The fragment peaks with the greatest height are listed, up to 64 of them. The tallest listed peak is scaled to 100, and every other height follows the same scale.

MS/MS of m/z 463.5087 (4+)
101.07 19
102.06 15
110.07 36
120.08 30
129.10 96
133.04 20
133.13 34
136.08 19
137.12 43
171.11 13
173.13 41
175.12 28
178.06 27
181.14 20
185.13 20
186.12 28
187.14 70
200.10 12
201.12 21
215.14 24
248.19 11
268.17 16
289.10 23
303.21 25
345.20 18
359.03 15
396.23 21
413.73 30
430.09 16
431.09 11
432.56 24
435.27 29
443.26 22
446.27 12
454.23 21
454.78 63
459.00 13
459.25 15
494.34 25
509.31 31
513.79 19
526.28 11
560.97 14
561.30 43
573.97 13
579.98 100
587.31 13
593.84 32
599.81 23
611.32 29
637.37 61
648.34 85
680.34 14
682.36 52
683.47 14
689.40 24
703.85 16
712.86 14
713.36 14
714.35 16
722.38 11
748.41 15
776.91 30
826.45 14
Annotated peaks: 175.12 y1, 303.21 y2, 561.30 y4, 689.40 y5, 345.20 y5^2+, 826.45 y6, 413.73 y6^2+, 513.79 y8^2+, 599.81 y10^2+, 648.34 y11^2+, 432.56 y11^3+, 712.86 y12^2+, 776.91 y13^2+, 560.97 y14^3+, 579.98 y15^3+, 171.11 b2, 703.85 y12-18^2+, 459.00 parent-18^4+, 459.25 parent-17^4+, 443.26 GKKE internal, 102.06 immonium E, 110.07 immonium H, 713.36 y12^2+ M+1
Suggested sequence: IGKKEPGDTVHKEEKR (confidence 0.99)
Monoisotopic mass: 1850.0010 Da | Mass error: +2.5 ppm | Protein: p21-activated protein kinase-interacting protein 1 (PAK1IP1, Q9NWT1) | Position in protein: 329-344 | Taxon: Homo sapiens | Neutral mass: 1850.006 Da | Residues whose order the peaks leave open: G7-D8, T9-V10

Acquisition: Sample organism: Homo sapiens. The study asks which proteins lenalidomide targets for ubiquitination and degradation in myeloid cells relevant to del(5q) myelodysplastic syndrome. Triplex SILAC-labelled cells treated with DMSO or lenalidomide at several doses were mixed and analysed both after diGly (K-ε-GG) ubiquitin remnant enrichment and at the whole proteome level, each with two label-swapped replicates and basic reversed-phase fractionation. The sample: extract: whole proteome; method: triplex SILAC (light/medium/heavy), basic reversed-phase fractionation, Q Exactive; silac mix: light DMSO, medium lenalidomide 1 uM, heavy lenalidomide 10 uM; fraction: 07. Digestion protease: trypsin. Fragment ions were generated by HCD.